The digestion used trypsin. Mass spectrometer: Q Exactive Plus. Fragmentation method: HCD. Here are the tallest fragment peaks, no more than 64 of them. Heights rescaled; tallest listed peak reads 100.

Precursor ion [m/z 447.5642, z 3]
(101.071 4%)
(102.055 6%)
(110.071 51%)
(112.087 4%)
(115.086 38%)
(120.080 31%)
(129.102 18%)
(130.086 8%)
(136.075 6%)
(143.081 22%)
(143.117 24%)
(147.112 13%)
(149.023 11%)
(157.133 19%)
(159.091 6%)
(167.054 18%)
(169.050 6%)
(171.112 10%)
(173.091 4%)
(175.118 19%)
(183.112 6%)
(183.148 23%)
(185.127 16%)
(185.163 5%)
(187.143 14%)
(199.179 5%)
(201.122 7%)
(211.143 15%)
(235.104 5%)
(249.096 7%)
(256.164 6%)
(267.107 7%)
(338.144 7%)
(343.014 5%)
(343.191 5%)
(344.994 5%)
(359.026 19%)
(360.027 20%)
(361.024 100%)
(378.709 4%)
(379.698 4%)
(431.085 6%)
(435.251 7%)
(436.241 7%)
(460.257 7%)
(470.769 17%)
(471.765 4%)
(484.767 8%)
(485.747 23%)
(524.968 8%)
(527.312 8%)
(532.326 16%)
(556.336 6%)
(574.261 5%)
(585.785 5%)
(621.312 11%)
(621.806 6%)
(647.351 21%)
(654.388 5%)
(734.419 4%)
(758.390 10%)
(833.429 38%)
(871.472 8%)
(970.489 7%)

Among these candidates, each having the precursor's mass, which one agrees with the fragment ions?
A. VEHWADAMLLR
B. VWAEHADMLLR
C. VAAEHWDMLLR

Option C. Matching the b and y ions to the spectrum gives 3 for A, 4 for B and 8 for C.

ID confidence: 99%
Annotated peaks: imm(E) = 102.055; imm(H) = 110.071; imm(R-NH3) = 112.087; a2+ = 143.117; imm(W) = 159.091; b2+ = 171.112; y1+ = 175.118; int(AEH) = 338.144; y7++ = 485.747; y4+ = 532.326; y9++ = 585.785; y5+ = 647.351; y6+ = 833.429; y7+ = 970.489